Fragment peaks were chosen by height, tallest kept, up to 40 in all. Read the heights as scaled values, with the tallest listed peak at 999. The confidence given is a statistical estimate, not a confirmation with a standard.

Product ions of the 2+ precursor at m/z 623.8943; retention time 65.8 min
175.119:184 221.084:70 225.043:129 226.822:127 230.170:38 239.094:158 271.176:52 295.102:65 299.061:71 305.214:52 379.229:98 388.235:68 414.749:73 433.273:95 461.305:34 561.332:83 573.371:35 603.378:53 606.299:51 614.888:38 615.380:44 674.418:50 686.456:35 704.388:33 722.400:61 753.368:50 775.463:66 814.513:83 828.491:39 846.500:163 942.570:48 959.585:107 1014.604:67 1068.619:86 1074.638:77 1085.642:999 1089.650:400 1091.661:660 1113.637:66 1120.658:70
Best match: [+304.2071]-QQLTALIR
ID confidence: very high
PTMs: a TMTpro tag on the N-terminus
Elemental formula: C49[13C]7H100N14[15N]2O15
Calculated mass: 1245.7730 Da
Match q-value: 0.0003
Measured neutral mass: 1245.774 Da
Residues whose order the peaks leave open: none
Ion assignments: y1 = 175.119, y2-NH3 = 271.176, tag ion = 305.214, b1 = 433.273, b2 = 561.332, y5 = 573.371, parent-H2O 2+ = 614.888, parent-NH3 2+ = 615.380, b3 = 674.418, y6 = 686.456, b4 = 775.463, y7 = 814.513, b5-H2O = 828.491, b5 = 846.500, b6 = 959.585

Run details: Enzyme used for proteolysis: trypsin. Recorded on Orbitrap Fusion Lumos.